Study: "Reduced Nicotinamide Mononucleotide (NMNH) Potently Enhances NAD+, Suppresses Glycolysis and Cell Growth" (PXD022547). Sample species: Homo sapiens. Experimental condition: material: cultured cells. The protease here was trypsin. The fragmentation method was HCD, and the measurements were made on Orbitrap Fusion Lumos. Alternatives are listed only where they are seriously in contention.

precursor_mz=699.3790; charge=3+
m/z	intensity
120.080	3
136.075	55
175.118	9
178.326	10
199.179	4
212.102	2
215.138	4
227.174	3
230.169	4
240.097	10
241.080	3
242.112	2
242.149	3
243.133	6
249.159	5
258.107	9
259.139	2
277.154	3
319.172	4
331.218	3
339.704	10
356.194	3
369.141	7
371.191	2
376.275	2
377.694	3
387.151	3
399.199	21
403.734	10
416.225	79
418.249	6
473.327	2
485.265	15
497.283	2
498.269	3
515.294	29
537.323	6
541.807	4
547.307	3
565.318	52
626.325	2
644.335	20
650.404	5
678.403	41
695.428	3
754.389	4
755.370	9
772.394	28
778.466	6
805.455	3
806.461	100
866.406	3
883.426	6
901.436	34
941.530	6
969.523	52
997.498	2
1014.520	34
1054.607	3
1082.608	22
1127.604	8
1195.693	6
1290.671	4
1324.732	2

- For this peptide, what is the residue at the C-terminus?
  Arginine (R).

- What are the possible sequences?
  (tmt)-TSFIQYLLEQEVPGSR
Estimated probability: 0.99

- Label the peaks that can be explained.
  175.118 (y1); 319.172 (y3); 416.225 (y4); 515.294 (y5); 644.335 (y6); 772.394 (y7); 901.436 (y8); 1014.520 (y9); 1127.604 (y10); 1290.671 (y11); 331.218 (b1); 418.249 (b2); 565.318 (b3); 678.403 (b4); 806.461 (b5); 969.523 (b6); 1082.608 (b7); 1195.693 (b8); 1324.732 (b9); 399.199 (y4-NH3); 497.283 (y5-H2O); 498.269 (y5-NH3); 626.325 (y6-H2O); 754.389 (y7-H2O); 755.370 (y7-NH3); 377.694 (y7-H2O++); 883.426 (y8-H2O); 997.498 (y9-NH3); 547.307 (b3-H2O); 537.323 (a3); 650.404 (a4); 778.466 (a5); 941.530 (a6); 1054.607 (a7); 199.179 (internal LL-CO); 215.138 (internal LE-CO); 227.174 (internal LL); 240.097 (internal EQ-H2O); 242.112 (internal PGS); 242.149 (internal IQ); 243.133 (internal LE); 249.159 (internal YL-CO); 258.107 (internal EQ); 277.154 (internal YL); 369.141 (internal EQE-H2O); 371.191 (internal LEQ); 387.151 (internal EQE); 120.080 (immonium F); 136.075 (immonium Y); 230.169 (cleaved tag)

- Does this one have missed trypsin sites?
  None present.

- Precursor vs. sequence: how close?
  Using the theoretical m/z of 699.3790, one obtains an error of 0.0 ppm.

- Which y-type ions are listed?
  y1, y3, y4, y5, y6, y7, y8, y9, y10 and y11.